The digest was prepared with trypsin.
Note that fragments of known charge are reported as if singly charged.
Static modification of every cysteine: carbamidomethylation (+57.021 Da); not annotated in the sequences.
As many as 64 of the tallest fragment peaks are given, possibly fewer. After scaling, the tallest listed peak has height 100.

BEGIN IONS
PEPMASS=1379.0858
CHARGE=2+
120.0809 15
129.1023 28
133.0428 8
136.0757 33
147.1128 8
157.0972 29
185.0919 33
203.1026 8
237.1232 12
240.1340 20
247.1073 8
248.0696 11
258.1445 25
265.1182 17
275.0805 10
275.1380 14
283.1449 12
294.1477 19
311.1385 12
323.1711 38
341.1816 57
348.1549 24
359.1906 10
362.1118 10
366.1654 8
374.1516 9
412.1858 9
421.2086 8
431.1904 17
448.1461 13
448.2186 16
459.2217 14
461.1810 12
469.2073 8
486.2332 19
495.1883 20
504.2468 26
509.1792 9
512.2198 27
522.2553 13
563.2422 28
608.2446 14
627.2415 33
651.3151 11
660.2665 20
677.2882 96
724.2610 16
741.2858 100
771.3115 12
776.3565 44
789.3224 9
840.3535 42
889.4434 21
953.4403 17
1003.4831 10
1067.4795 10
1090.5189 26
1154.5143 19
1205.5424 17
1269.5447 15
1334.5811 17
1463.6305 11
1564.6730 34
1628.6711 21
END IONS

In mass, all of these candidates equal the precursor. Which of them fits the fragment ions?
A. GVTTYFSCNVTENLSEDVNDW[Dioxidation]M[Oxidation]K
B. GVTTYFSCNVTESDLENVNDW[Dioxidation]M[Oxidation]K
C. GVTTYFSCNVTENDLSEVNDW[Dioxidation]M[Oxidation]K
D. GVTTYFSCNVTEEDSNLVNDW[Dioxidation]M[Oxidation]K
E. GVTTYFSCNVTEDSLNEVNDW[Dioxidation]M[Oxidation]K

Choice D, GVTTYFSCNVTEEDSNLVNDW[Dioxidation]M[Oxidation]K. How many b and y ions match? 11 for A, 11 for B, 11 for C, 15 for D and 11 for E.

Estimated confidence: 90%
Fragment assignments: 120.0809 immonium F, 129.1023 a2+, 133.0428 immonium C(cam), 136.0757 immonium Y, 147.1128 y1+, 157.0972 b2+, 185.0919 int(TT-H2O), 203.1026 int(TT), 237.1232 int(TY-CO), 240.1340 b3-H2O+, 247.1073 int(TY-H2O), 248.0696 int(SC), 258.1445 b3+, 265.1182 int(TY), 275.0805 int(CN), 283.1449 int(YF-CO), 294.1477 y2+, 311.1385 int(YF), 341.1816 b4-H2O+, 348.1549 int(TTY-H2O), 359.1906 b4+, 362.1118 int(SCN), 366.1654 int(TTY), 374.1516 int(CNV), 412.1858 int(TYF), 448.1461 int(NDW[Dioxidation]), 448.2186 y3-CH4SO+, 461.1810 int(SCNV), 495.1883 y3-NH3+, 504.2468 b5-H2O+, 509.1792 int(FSCN), 512.2198 y3+, 522.2553 b5+, 563.2422 y4-CH4SO+, 627.2415 y4+, 651.3151 b6-H2O+, 677.2882 y5-CH4SO+, 724.2610 y5-NH3+, 741.2858 y5+, 776.3565 y6-CH4SO+, 840.3535 y6+, 889.4434 y7-CH4SO+, 953.4403 y7+, 1003.4831 y8-CH4SO+, 1067.4795 y8+, 1090.5189 y9-CH4SO+, 1154.5143 y9+, 1205.5424 y10-CH4SO+, 1269.5447 y10+, 1334.5811 y11-CH4SO+, 1463.6305 y12-CH4SO+, 1564.6730 y13-CH4SO+, 1628.6711 y13+